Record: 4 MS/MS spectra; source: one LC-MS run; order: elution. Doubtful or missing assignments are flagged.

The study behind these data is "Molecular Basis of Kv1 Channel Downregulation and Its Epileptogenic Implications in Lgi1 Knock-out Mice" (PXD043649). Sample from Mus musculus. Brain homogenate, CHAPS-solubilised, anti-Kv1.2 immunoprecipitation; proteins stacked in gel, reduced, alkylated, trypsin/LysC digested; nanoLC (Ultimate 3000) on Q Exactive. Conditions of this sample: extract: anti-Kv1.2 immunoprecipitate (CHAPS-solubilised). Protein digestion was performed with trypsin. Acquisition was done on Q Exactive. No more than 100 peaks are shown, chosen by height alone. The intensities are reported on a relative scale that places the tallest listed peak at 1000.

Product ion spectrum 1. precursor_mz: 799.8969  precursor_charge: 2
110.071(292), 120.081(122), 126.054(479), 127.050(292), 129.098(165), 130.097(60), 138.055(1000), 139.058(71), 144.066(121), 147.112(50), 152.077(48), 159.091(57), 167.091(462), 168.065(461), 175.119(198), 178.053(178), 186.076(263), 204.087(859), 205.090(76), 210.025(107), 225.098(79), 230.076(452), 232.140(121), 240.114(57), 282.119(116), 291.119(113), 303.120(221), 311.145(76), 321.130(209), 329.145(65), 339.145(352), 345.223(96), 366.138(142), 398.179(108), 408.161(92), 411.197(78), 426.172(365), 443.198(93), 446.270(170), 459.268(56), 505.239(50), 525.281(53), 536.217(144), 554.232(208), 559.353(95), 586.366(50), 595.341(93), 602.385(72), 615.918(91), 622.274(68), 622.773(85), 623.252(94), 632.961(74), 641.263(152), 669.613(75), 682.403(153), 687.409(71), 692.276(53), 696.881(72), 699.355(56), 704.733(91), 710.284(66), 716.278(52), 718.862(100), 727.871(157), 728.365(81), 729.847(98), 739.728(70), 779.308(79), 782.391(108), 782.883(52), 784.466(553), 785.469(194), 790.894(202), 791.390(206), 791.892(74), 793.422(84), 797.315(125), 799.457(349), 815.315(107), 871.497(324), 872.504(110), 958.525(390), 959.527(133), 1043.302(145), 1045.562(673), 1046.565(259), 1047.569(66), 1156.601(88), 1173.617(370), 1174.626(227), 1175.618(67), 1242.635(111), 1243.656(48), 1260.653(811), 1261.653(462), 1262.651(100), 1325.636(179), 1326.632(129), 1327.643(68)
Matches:
1) (cam)-GSHSQSSSPGALTLGR	about even, 55%
2) GSH(cam)SQSSSPGALTLGR	less likely, 20%
3) other	less likely, 25%
The fragments leave the site open.
Ion assignments under the best match: 175.119 = y1 | 232.140 = y2 | 345.223 = y3 | 446.270 = y4 | 559.353 = y5 | 687.409 = y7 | 784.466 = y8 | 871.497 = y9 | 958.525 = y10 | 1045.562 = y11 | 1173.617 = y12 | 1260.653 = y13 | 699.355 = y14^2+ | 339.145 = b3 | 426.172 = b4 | 554.232 = b5 | 641.263 = b6 | 815.315 = b8 | 408.161 = b8^2+ | 1156.601 = y12-NH3 | 1242.635 = y13-H2O | 321.130 = b3-H2O | 536.217 = b5-H2O | 623.252 = b6-H2O | 710.284 = b7-H2O | 797.315 = b8-H2O | 311.145 = a3 | 398.179 = a4 | 790.894 = precursor-H2O^2+ | 225.098 = internal-SH | 329.145 = internal-SSPG | 110.071 = imm. H | 785.469 = y8 13C | 791.390 = precursor-H2O^2+ 13C | 791.892 = precursor-H2O^2+ 13C2 | 872.504 = y9 13C | 959.527 = y10 13C | 1046.565 = y11 13C | 1047.569 = y11 13C2 | 1174.626 = y12 13C | 1261.653 = y13 13C | 1262.651 = y13 13C2

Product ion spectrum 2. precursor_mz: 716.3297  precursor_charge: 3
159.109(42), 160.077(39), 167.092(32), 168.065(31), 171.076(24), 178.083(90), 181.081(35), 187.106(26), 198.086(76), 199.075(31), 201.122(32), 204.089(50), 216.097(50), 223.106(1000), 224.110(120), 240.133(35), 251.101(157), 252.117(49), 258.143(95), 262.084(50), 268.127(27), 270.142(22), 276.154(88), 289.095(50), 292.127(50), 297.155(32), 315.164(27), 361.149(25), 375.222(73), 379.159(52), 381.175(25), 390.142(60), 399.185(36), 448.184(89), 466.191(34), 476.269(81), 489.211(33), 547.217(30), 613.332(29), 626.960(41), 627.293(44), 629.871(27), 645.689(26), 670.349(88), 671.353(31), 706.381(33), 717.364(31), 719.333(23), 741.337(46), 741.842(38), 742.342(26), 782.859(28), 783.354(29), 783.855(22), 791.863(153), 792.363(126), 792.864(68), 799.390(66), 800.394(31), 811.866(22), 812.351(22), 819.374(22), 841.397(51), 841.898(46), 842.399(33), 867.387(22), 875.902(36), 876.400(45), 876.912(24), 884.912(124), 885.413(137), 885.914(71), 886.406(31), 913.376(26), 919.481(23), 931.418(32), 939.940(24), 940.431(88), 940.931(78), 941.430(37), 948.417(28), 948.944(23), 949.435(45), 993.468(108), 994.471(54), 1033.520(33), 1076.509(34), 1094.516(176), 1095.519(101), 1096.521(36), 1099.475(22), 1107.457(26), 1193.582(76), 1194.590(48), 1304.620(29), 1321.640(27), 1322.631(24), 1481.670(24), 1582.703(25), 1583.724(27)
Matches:
1) SYQSVTC(cam)QVTH(cam)EGHTVEK	about even, 50%
2) SYQSVTC(cam)QVTHE(cam)GHTVEK	less likely, 20%
3) other	less likely, 30%
The fragments leave the site open.
Ion assignments under the best match: 276.154 = y2 | 375.222 = y3 | 476.269 = y4 | 613.332 = y5 | 670.349 = y6 | 799.390 = y7 | 993.468 = y8 | 1094.516 = y9 | 1193.582 = y10 | 1321.640 = y11 | 1481.670 = y12 | 741.337 = y12^2+ | 791.863 = y13^2+ | 841.397 = y14^2+ | 884.912 = y15^2+ | 948.944 = y16^2+ | 251.101 = b2 | 379.159 = b3 | 466.191 = b4 | 258.143 = y2-H2O | 1076.509 = y9-H2O | 1304.620 = y11-NH3 | 782.859 = y13-H2O^2+ | 875.902 = y15-H2O^2+ | 876.400 = y15-NH3^2+ | 939.940 = y16-H2O^2+ | 940.431 = y16-NH3^2+ | 361.149 = b3-H2O | 448.184 = b4-H2O | 223.106 = a2 | 187.106 = internal-SV | 198.086 = internal-QS-H2O | 201.122 = internal-VT | 216.097 = internal-QS | 262.084 = internal-TC(cam) | 289.095 = internal-C(cam)Q | 292.127 = internal-YQ | 297.155 = internal-QSV-H2O | 315.164 = internal-QSV | 390.142 = internal-TC(cam)Q | 489.211 = internal-VTC(cam)Q | 224.110 = a2 13C | 671.353 = y6 13C | 741.842 = y12^2+ 13C | 742.342 = y12^2+ 13C2 | 783.354 = y13-H2O^2+ 13C | 783.855 = y13-H2O^2+ 13C2 | 792.363 = y13^2+ 13C | 792.864 = y13^2+ 13C2 | 800.394 = y7 13C | 841.898 = y14^2+ 13C | 842.399 = y14^2+ 13C2 | 885.413 = y15^2+ 13C | 885.914 = y15^2+ 13C2 | 940.931 = y16-NH3^2+ 13C | 941.430 = y16-NH3^2+ 13C2 | 994.471 = y8 13C | 1095.519 = y9 13C | 1096.521 = y9 13C2 | 1194.590 = y10 13C

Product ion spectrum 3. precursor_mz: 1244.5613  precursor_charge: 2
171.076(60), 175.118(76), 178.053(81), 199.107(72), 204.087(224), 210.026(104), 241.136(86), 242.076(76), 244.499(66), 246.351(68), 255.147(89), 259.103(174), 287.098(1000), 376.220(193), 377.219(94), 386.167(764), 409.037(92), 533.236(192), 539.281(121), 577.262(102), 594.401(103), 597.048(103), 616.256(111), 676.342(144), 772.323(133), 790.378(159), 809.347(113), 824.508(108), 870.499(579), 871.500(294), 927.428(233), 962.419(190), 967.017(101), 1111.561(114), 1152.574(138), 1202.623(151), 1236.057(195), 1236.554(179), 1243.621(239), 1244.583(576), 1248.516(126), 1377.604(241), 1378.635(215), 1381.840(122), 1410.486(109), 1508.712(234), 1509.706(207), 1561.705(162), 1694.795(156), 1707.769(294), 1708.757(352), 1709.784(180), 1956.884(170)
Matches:
1) EGNVFSC(cam)SVMHEALHNHYTQK	highly likely, 90%
Formula: C106H158N32O34S2 | Matched intensity: 27% | Bonds covered: 9 of 20 | Order taken from the database: E1-C7, S8-V9, M10-H11, A13-L14, T19-K21
Ion assignments: 376.220 = y3 | 539.281 = y4 | 676.342 = y5 | 790.378 = y6 | 927.428 = y7 | 1111.561 = y9 | 1508.712 = y12 | 1694.795 = y14 | 1248.516 = b11 | 1561.705 = b14 | 962.419 = b9-H2O | 616.256 = b11-NH3^2+ | 772.323 = b14-H2O^2+ | 1236.057 = precursor-NH3^2+ | 377.219 = y3 13C | 1236.554 = precursor-NH3^2+ 13C | 1509.706 = y12 13C

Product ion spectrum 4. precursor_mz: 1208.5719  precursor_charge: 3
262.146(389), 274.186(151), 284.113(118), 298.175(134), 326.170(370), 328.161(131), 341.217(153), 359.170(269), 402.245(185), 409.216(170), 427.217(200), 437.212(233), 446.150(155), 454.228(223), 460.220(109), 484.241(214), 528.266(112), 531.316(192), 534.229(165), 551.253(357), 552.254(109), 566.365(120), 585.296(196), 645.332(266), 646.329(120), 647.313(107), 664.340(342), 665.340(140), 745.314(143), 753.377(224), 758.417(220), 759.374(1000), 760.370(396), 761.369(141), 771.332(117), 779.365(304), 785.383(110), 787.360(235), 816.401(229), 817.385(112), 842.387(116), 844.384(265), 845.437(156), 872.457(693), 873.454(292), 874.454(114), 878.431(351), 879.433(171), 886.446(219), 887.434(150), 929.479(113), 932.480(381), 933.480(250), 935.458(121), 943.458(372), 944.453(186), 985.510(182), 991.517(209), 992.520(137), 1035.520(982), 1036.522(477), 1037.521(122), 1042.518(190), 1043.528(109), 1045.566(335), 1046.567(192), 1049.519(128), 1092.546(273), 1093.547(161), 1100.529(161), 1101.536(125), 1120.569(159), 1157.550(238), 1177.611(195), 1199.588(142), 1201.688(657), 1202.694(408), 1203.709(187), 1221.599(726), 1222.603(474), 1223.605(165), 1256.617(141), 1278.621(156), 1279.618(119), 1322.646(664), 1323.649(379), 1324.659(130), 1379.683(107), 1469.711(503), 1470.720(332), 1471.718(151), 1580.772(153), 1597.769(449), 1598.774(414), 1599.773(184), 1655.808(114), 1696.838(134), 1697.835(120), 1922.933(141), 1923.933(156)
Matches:
1) (cam)-TPEVTC(cam)VVVDVSQDDPEVQFTWYINNEQVR	about even, 40%
2) TPE(cam)VTC(cam)VVVDVSQDDPEVQFTWYINNEQVR	less likely, 15%
3) other	about even, 45%
The fragments leave the site open.
Ion assignments under the best match: 274.186 = y2 | 402.245 = y3 | 645.332 = y5 | 759.374 = y6 | 872.457 = y7 | 1035.520 = y8 | 1221.599 = y9 | 1322.646 = y10 | 1469.711 = y11 | 1597.769 = y12 | 1696.838 = y13 | 1922.933 = y15 | 484.241 = b4 | 745.314 = b6 | 844.384 = b7 | 943.458 = b8 | 1042.518 = b9 | 1157.550 = b10 | 1256.617 = b11 | 326.170 = internal-PEV | 427.217 = internal-PEVT | 446.150 = internal-SQDD | 454.228 = internal-PEVQ | 460.220 = internal-VTC(cam)V | 646.329 = y5 13C | 873.454 = y7 13C | 874.454 = y7 13C2 | 944.453 = b8 13C | 1036.522 = y8 13C | 1037.521 = y8 13C2 | 1043.528 = b9 13C | 1222.603 = y9 13C | 1223.605 = y9 13C2 | 1323.649 = y10 13C | 1324.659 = y10 13C2 | 1470.720 = y11 13C | 1471.718 = y11 13C2 | 1598.774 = y12 13C | 1599.773 = y12 13C2 | 1697.835 = y13 13C | 1923.933 = y15 13C